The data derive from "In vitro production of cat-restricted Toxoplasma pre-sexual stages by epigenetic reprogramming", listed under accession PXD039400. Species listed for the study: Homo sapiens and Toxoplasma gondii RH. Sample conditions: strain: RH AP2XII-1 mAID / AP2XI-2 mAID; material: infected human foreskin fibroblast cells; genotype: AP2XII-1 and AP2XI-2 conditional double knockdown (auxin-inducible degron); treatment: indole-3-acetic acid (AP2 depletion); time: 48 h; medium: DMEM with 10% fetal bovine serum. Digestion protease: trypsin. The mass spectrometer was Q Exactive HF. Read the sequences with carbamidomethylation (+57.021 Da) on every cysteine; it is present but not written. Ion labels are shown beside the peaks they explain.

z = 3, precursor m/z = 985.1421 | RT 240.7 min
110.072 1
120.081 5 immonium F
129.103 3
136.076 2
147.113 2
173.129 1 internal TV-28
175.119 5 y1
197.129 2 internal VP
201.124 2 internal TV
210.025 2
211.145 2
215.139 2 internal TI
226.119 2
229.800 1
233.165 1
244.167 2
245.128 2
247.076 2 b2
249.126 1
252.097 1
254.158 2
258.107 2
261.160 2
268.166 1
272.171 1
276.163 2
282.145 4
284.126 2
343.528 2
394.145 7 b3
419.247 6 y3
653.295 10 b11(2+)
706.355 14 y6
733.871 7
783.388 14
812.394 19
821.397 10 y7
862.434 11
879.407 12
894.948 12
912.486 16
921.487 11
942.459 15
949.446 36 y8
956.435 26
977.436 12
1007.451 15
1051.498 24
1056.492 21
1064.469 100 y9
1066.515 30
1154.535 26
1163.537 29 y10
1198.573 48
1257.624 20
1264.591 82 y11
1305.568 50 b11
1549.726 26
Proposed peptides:
* MDFVPERSEVDVATITVDQDTADMLR (90%)
Elemental formula: C124H201N33O46S2 | Matched intensity: 47% | Protein match: 40S ribosomal protein S17, putative (BN1205_040350, A0A0F7UNF9) | Observed mass: 2952.404 Da | Order not shown by the fragments: M1-D2, V4-D11, V12-I15, T21-D23, M24-L25